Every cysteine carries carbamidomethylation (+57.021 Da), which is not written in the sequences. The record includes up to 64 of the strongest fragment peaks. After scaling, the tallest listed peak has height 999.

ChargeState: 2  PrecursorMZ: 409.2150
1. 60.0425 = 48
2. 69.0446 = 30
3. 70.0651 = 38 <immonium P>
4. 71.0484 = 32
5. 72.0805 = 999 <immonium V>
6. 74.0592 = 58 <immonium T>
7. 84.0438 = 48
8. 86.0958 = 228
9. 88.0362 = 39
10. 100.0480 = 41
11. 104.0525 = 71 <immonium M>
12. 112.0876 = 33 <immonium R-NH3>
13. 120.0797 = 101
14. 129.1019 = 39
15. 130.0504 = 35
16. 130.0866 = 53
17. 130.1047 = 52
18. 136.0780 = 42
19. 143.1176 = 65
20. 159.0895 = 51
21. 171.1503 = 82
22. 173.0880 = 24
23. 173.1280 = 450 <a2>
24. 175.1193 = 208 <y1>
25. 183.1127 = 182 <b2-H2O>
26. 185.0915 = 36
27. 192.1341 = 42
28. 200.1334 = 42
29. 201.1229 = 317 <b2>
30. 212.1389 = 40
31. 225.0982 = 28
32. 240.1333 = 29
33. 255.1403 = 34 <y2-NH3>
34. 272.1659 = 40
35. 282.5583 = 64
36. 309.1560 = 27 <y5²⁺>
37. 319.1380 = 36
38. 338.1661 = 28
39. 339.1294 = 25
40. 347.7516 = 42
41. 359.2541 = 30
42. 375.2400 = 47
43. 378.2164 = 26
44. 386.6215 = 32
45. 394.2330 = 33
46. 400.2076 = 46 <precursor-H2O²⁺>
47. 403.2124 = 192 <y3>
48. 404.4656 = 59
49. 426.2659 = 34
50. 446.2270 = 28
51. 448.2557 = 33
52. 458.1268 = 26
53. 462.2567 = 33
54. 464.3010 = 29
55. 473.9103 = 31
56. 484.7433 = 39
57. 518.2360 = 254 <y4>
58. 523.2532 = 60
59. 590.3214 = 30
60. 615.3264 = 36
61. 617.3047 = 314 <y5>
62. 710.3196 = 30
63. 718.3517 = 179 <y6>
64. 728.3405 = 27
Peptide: VTVDMPR
ID confidence: 0.98
Modifications: none; Calculated monoisotopic mass: 816.4164 Da; Bonds covered: 5 of 6

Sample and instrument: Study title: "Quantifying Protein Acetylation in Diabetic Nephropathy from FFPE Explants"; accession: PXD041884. The sample was obtained from Homo sapiens. The sample: material: kidney explant tissue (formalin-fixed paraffin-embedded); clinical group: diabetic kidney disease. The digestion used trypsin. Instrument and fragmentation method: 6550 iFunnel Q-TOF LC/MS, CID.